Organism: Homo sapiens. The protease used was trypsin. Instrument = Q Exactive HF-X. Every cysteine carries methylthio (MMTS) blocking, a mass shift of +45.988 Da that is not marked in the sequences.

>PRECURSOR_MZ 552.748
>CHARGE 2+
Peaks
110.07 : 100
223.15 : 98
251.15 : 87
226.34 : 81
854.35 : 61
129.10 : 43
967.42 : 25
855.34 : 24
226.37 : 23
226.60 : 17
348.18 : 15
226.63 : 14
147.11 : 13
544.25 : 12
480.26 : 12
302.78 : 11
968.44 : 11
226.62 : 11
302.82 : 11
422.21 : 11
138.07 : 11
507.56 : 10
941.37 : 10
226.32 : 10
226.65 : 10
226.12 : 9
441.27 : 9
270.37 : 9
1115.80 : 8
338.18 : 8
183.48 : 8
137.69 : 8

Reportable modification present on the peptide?
None to report.

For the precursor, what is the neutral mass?
Neutral mass: 1103.481 Da; formula: (m/z − 1.00728) × 2.

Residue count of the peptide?
10 residues.

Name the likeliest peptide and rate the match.
HLSAACQSNK
Posterior probability: 0.99

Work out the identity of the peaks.
| m/z | ion |
|---|---|
| 147.11 | y1+ |
| 348.18 | y3+ |
| 854.35 | y8+ |
| 967.42 | y9+ |
| 251.15 | b2+ |
| 338.18 | b3+ |
| 480.26 | b5+ |
| 129.10 | y1-H2O+ |
| 941.37 | b9-NH3+ |
| 223.15 | a2+ |
| 110.07 | H immonium |